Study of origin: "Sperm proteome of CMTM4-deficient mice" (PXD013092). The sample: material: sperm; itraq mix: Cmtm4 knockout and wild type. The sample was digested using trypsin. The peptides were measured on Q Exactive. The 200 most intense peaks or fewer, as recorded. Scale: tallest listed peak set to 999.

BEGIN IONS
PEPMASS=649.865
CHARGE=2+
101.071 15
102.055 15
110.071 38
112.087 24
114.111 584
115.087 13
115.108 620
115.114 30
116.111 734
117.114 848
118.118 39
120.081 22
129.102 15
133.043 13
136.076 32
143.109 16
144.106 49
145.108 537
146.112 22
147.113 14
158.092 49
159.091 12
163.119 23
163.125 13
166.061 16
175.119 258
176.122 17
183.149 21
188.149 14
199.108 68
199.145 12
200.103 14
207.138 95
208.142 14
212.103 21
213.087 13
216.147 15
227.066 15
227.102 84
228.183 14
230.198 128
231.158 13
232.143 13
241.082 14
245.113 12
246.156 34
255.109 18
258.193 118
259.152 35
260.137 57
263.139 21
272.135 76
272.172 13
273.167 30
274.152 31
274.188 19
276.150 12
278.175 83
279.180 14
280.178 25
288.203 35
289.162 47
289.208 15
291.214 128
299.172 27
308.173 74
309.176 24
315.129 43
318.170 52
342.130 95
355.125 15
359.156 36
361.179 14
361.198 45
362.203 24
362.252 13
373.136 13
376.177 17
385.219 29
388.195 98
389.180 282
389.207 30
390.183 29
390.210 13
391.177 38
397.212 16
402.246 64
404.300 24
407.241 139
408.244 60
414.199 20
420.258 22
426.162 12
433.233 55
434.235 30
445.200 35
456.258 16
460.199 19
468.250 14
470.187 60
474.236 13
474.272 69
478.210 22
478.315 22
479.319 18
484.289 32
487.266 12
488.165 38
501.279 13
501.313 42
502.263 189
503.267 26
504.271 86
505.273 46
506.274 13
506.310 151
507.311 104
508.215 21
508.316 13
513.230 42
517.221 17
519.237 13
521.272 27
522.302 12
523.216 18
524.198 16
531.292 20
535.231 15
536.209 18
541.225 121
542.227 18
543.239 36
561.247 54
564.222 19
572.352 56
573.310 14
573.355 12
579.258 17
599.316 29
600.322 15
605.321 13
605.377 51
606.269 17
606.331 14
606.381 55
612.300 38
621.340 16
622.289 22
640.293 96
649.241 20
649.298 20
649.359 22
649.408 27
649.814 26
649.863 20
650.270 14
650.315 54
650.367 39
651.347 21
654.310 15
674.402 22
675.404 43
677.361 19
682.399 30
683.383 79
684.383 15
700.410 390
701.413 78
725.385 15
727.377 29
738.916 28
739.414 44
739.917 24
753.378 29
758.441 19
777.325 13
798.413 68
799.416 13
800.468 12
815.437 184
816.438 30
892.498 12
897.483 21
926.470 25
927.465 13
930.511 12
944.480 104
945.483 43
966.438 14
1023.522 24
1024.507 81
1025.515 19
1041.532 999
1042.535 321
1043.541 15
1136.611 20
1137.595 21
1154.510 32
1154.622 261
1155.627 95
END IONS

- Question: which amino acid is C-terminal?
  R (arginine).

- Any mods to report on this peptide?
  Yes. To be listed: an iTRAQ 4-plex tag on the N-terminus.

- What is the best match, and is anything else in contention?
  [iTRAQ4plex]-LPEDQAVINR (prob. 99%)

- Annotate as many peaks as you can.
  - Q immonium, 101.07
- E immonium, 102.06
- R-NH3 immonium, 112.09
- reporter, 114.11
- reporter, 115.11
- reporter, 115.11
- reporter, 116.11
- reporter, 117.11
- reporter isotope, 118.12
- cleaved tag, 145.11
- cleaved tag isotope, 146.11
- y1-NH3, 158.09
- y1, 175.12
- y1 isotope, 176.12
- a1, 230.20
- b1, 258.19
- y2-NH3, 272.14
- y2, 289.16
- internal QAV, 299.17
- internal DQA, 315.13
- internal PED, 342.13
- internal EDQ-H2O, 355.13
- internal EDQ, 373.14
- y3-NH3, 385.22
- y3, 402.25
- internal DQAV, 414.20
- internal PEDQ, 470.19
- b3, 484.29
- y4, 501.31
- y9(2+), 521.27
- internal PEDQA, 541.23
- internal PEDQA isotope, 542.23
- y5, 572.35
- y5 isotope, 573.36
- b4, 599.32
- b4 isotope, 600.32
- internal PEDQAV, 640.29
- p(2+), 649.86
- y6-NH3, 683.38
- y6-NH3 isotope, 684.38
- y6, 700.41
- y6 isotope, 701.41
- b5, 727.38
- b6, 798.41
- b6 isotope, 799.42
- y7, 815.44
- y7 isotope, 816.44
- b7, 897.48
- y8-H2O, 926.47
- y8-H2O isotope, 927.47
- y8, 944.48
- y8 isotope, 945.48
- y9-H2O, 1023.52
- y9-NH3, 1024.51
- y9-NH3 isotope, 1025.52
- y9, 1041.53
- y9 isotope, 1042.54
- y9 2nd isotope, 1043.54

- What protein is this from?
  Dihydroorotate dehydrogenase (quinone), mitochondrial (Dhodh, O35435), residues 136 to 145.